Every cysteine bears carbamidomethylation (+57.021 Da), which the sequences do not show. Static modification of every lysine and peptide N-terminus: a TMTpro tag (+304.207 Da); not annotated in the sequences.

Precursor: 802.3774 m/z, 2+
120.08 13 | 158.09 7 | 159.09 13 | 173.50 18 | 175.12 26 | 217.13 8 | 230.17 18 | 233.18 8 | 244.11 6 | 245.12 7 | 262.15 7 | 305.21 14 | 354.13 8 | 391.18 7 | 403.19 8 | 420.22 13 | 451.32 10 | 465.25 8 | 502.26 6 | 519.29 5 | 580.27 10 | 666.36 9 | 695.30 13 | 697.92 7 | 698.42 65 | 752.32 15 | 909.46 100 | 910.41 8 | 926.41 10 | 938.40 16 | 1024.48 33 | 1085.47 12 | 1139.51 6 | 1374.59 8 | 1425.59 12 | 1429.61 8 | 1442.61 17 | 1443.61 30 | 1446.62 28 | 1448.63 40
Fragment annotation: 120.08 is imm. F; 158.09 is y(1)-NH3; 159.09 is imm. W; 175.12 is y(1); 244.11 is int GW; 245.12 is y(2)-NH3; 262.15 is y(2); 305.21 is whole tag; 391.18 is int GWF; 403.19 is y(4)-NH3; 420.22 is y(4); 465.25 is b(1); 502.26 is y(5)-NH3; 519.29 is y(5); 580.27 is b(2); 666.36 is y(6); 695.30 is b(3); 752.32 is b(4); 909.46 is y(8); 910.41 is a(5); 938.40 is b(5); 1024.48 is y(9); 1085.47 is b(6); 1139.51 is y(10)
Candidate: CDDGWFVGTSR (secure, 99%)
Calculated mass: 1602.7421 Da; Precursor mass error: -1.2 ppm; Matched intensity: 55%; Bonds covered: 9 of 10

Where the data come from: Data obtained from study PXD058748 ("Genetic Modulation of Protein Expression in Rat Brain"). Organism(s): Rattus norvegicus. Recorded for this sample: material: whole brain. The protease used was trypsin. Peptides were fragmented with HCD and the spectra were recorded on Orbitrap Fusion.